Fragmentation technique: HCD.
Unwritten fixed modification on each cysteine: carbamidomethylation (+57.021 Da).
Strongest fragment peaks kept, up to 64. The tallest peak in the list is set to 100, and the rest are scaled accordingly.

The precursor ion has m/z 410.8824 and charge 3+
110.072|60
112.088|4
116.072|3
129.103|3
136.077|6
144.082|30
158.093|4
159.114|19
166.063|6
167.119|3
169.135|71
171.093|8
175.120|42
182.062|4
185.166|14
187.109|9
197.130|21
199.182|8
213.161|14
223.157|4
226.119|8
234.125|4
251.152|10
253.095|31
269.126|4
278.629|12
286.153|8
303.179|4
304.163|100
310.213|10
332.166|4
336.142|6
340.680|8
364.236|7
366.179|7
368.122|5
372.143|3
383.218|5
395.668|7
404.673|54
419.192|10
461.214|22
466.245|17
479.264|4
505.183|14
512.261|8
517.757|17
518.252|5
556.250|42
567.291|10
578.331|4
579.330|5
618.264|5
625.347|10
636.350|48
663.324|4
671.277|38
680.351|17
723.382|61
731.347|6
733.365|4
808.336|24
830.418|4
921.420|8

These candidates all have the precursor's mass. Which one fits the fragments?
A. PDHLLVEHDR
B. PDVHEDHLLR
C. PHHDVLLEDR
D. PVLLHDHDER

Select D (PVLLHDHDER).

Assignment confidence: firm
Ions assigned: imm H 110.072; imm R-NH3 112.088; y1-NH3 158.093; a2 169.135; y1 175.120; internal VL-CO 185.166; b2 197.130; internal VL 213.161; internal LH-CO 223.157; internal LH 251.152; internal HD 253.095; y4²⁺ 278.629; y2-H2O 286.153; y2 304.163; b3 310.213; y5²⁺ 336.142; internal LLH 364.236; internal LHD 366.179; internal DHD 368.122; y6-H2O²⁺ 395.668; y6²⁺ 404.673; y3 419.192; y7²⁺ 461.214; internal LLHD 479.264; internal HDHD 505.183; y8²⁺ 517.757; y4 556.250; y9²⁺ 567.291; y5 671.277; y6 808.336; y7 921.420